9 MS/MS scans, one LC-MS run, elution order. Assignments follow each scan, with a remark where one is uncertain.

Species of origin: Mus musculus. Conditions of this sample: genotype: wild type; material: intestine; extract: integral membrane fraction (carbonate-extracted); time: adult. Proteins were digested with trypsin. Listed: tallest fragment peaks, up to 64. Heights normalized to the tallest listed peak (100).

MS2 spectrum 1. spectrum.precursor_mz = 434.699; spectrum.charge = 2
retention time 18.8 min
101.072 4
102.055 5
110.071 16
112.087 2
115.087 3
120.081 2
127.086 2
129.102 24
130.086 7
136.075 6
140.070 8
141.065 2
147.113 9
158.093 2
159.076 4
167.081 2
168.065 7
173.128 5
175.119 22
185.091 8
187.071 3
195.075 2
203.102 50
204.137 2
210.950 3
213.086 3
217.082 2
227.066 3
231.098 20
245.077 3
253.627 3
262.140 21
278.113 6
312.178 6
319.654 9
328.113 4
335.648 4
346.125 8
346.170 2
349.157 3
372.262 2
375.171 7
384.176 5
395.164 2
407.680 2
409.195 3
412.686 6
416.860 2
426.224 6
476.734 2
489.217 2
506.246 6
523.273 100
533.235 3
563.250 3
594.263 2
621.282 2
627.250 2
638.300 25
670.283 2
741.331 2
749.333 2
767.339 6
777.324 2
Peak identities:
175.119: y1
312.178: y2
426.224: y3
523.273: y4
262.140: y4^2
638.300: y5
319.654: y5^2
767.339: y6
384.176: y6^2
231.098: b2
346.125: b3
158.093: y1-NH3
409.195: y3-NH3
506.246: y4-NH3
253.627: y4-NH3^2
749.333: y6-H2O
375.171: y6-H2O^2
213.086: b2-H2O
328.113: b3-H2O
203.102: a2
217.082: int(ED-CO)
227.066: int(ED-H2O)
245.077: int(ED)
102.055: imm(E)
110.071: imm(H)
112.087: imm(R-NH3)
Shortlist: {"TEDPNHR": "confident, 99%"}
Explained intensity: 69%
Order not shown by the fragments: none

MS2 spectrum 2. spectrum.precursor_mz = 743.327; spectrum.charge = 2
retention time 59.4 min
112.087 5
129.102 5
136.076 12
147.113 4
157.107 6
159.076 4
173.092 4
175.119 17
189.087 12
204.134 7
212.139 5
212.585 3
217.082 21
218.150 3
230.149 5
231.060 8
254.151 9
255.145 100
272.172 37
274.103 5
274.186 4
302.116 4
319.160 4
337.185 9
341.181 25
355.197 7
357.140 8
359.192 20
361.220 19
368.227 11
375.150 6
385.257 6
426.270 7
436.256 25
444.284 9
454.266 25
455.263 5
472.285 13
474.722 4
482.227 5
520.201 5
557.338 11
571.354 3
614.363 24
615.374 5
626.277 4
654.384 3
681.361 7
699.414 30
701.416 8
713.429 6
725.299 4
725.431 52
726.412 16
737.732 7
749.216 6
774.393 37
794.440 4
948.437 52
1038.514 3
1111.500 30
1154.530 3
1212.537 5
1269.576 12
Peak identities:
175.119: y1
274.186: y2
361.220: y3
557.338: y5
614.363: y6
774.393: y7
948.437: y8
474.722: y8^2
1111.500: y9
1212.537: y10
1269.576: y11
217.082: b2
274.103: b3
375.150: b4
157.107: y1-H2O
626.277: y11-H2O^2
357.140: b4-H2O
520.201: b5-H2O
189.087: a2
254.151: int(GPV)
341.181: int(GPVS)
112.087: imm(R-NH3)
136.076: imm(Y)
Shortlist: {"SEGTYC(+71.04)C(+57.02)GPVSVR": "fairly confident, 90%"}
Explained intensity: 40%
Order not shown by the fragments: S1-E2, P9-V10

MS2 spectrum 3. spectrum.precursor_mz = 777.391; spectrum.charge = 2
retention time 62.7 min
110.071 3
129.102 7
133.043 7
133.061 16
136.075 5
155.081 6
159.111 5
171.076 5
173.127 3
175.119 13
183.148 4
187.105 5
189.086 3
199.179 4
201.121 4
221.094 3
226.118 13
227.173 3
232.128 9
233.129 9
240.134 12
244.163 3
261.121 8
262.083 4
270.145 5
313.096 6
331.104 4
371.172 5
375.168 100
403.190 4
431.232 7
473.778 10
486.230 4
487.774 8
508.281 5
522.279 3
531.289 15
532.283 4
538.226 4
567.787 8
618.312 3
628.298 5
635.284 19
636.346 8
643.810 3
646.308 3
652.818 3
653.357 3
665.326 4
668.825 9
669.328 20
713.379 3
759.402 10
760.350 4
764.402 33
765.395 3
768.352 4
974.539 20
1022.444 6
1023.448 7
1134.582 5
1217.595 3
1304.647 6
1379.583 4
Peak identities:
133.061: y1
232.128: y2
201.121: b2
508.281: b5
636.346: b6
764.402: b7
431.232: b8^2
974.539: b9
487.774: b9^2
567.787: b10^2
618.312: b11^2
240.134: b3-H2O
1217.595: b11-H2O
1304.647: b12-H2O
652.818: b12-H2O^2
173.127: a2
371.172: int(PLC(+57.02))
375.168: int(LC(+57.02)T)
110.071: imm(H)
133.043: imm(C(cam))
Shortlist: {"VTGLHQQPLC(+57.02)TSVN": "confident, 99%"}
Explained intensity: 49%
Order not shown by the fragments: V1-T2, G3-H5

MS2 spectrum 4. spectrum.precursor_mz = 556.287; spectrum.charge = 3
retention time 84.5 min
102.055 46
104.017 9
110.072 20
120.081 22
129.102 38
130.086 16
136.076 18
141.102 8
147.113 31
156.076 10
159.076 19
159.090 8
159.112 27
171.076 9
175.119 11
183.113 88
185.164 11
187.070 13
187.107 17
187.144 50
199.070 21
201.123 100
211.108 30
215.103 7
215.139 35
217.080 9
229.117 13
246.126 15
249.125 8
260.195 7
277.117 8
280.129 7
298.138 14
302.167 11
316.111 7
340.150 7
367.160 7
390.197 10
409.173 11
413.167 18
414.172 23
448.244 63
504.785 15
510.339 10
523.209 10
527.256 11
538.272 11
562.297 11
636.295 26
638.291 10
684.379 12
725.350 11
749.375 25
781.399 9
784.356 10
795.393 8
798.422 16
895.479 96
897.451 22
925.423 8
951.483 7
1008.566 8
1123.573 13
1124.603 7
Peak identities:
147.113: y1
260.195: y2
187.144: y3^2
510.339: y4
684.379: y5
798.422: y6
895.479: y7
448.244: y7^2
1008.566: y8
504.785: y8^2
1123.573: y9
562.297: y9^2
229.117: b2
129.102: y1-H2O
130.086: y1-NH3
781.399: y6-NH3
211.108: b2-H2O
340.150: b3-H2O
102.055: a1
201.123: a2
159.112: int(SV-CO)
187.107: int(SV)
199.070: int(ES-H2O)
215.103: int(VD)
217.080: int(ES)
523.209: int(PNC(+71.04)H)
749.375: int(PNC(+71.04)HLI)
110.072: imm(H)
Shortlist: {"EVESVDLPNC(+71.04)HLIK": "fairly confident, 90%"}
Explained intensity: 58%
Order not shown by the fragments: E1-V2, E3-V5

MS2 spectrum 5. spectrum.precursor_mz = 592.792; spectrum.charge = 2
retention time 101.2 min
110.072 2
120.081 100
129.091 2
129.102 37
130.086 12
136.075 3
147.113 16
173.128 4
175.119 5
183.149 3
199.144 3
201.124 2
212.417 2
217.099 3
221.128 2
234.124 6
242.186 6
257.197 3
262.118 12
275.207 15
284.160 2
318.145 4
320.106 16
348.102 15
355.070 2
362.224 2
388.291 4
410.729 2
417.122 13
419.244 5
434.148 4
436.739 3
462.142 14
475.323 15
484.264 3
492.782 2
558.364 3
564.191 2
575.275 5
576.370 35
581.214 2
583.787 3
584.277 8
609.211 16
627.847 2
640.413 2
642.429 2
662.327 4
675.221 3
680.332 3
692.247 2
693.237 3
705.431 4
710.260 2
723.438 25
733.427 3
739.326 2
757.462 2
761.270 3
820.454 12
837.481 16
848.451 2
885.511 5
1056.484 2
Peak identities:
147.113: y1
275.207: y2
388.291: y3
475.323: y4
576.370: y5
723.438: y6
362.224: y6^2
837.481: y7
419.244: y7^2
492.782: y8^2
348.102: b3
462.142: b4
609.211: b5
710.260: b6
129.102: y1-H2O
130.086: y1-NH3
257.197: y2-H2O
558.364: y5-H2O
705.431: y6-H2O
820.454: y7-NH3
410.729: y7-NH3^2
484.264: y8-NH3^2
692.247: b6-H2O
693.237: b6-NH3
320.106: a3
434.148: a4
581.214: a5
583.787: precursor-H2O^2
584.277: precursor-NH3^2
173.128: int(SL-CO)
201.124: int(SL)
234.124: int(FN-CO)
242.186: int(LK)
262.118: int(FN)
120.081: imm(F)
Shortlist: {"C(+39.99)GFNFTSLKK": "leaning, 75%"}

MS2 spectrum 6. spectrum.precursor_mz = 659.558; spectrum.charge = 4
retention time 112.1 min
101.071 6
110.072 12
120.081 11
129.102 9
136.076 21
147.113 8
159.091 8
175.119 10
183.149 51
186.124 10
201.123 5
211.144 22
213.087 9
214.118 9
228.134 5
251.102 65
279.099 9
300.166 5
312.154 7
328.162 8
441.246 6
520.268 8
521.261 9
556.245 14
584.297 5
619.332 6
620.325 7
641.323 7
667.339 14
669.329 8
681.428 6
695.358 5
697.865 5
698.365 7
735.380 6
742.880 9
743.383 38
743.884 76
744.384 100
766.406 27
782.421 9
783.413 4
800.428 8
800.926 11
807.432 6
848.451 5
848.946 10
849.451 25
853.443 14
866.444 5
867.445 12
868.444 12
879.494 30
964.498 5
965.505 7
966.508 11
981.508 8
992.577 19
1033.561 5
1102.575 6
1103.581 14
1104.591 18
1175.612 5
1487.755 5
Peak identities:
175.119: y1
556.245: y4
669.329: y5
782.421: y6
853.443: y7
981.508: y8
584.297: y9^2
641.323: y10^2
697.865: y11^2
201.123: a2
101.071: imm(Q)
110.072: imm(H)
159.091: imm(W)
698.365: y11^2 M+1
Shortlist: {"EVHDSC(+57.02)NNGNIINWQALIHEDR picked at isotope +1": "fairly confident, 85%"}
Explained intensity: 13%
Order not shown by the fragments: E1-I11, H19-D21

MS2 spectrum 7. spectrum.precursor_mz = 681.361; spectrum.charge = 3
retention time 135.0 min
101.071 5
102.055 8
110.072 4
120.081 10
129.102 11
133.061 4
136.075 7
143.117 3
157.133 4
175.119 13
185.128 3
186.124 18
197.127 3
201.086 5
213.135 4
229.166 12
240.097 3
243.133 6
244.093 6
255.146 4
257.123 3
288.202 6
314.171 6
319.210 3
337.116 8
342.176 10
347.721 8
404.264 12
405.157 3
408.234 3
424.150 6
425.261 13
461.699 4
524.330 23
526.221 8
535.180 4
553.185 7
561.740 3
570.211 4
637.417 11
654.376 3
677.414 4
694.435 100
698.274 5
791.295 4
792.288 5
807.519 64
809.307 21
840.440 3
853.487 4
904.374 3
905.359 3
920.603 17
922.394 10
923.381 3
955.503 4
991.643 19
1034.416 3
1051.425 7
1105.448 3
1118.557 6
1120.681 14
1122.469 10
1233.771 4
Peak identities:
175.119: y1
288.202: y2
425.261: y3
213.135: y3^2
524.330: y4
637.417: y5
319.210: y5^2
694.435: y6
347.721: y6^2
807.519: y7
404.264: y7^2
920.603: y8
991.643: y9
1120.681: y10
1233.771: y11
853.487: y15^2
186.124: b2
337.116: b3
424.150: b4
809.307: b7
405.157: b7^2
922.394: b8
461.699: b8^2
1051.425: b9
526.221: b9^2
1122.469: b10
561.740: b10^2
408.234: y3-NH3
677.414: y6-NH3
535.180: b5-H2O
791.295: b7-H2O
792.288: b7-NH3
904.374: b8-H2O
905.359: b8-NH3
1034.416: b9-NH3
1105.448: b10-NH3
157.133: int(AI-CO)
185.128: int(AI)
201.086: int(EA)
243.133: int(LE)
257.123: int(QQ)
314.171: int(LEA)
101.071: imm(Q)
102.055: imm(E)
110.072: imm(H)
Shortlist: {"KGC(+47.98)SEQQLEAILGIVHLR": "fairly confident, 90%"}
Explained intensity: 82%
Order not shown by the fragments: K1-G2, E5-Q7

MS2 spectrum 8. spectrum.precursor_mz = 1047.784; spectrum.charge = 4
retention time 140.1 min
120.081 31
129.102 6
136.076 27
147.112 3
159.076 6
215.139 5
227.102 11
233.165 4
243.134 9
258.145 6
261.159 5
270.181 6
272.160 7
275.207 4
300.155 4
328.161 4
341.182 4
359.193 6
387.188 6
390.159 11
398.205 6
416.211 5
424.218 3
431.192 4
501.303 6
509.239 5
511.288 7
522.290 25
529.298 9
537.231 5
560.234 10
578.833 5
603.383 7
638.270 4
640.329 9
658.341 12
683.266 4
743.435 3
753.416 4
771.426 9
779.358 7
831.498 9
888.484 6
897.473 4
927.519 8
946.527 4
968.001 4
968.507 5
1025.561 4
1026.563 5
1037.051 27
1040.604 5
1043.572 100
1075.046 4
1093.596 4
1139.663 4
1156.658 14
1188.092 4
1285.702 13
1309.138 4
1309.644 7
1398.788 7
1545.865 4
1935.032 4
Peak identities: no assignments
Shortlist: unidentified

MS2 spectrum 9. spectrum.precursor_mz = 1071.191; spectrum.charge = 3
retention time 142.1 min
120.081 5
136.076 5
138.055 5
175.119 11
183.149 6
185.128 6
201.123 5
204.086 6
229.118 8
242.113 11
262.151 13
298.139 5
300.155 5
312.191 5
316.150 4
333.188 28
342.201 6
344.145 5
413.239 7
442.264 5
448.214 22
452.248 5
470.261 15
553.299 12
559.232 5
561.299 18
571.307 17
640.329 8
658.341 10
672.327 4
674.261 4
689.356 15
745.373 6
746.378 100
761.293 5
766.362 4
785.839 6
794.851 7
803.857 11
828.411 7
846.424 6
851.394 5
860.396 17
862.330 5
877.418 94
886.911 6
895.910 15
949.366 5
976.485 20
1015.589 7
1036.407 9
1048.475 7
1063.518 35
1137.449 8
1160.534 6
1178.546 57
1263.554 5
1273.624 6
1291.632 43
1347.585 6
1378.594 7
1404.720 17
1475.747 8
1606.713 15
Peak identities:
175.119: y1
262.151: y2
333.188: y3
448.214: y4
561.299: y5
689.356: y6
746.378: y7
877.418: y8
976.485: y9
1063.518: y10
1178.546: y11
1291.632: y12
1404.720: y13
1475.747: y14
672.327: y6-NH3
860.396: y8-NH3
1160.534: y11-H2O
1273.624: y12-H2O
242.113: b3-H2O
185.128: int(LA)
201.123: int(DL-CO)
229.118: int(DL)
298.139: int(LDS-H2O)
300.155: int(DLA)
316.150: int(LDS)
342.201: int(LDL)
344.145: int(DLD)
413.239: int(LDLA)
Shortlist: {"ATSP(+15.99)LTSSTSDSQDLDLAILDSVMGQLDASR picked at isotope +1": "fairly confident, 85%"}
Explained intensity: 69%
Order not shown by the fragments: A1-L17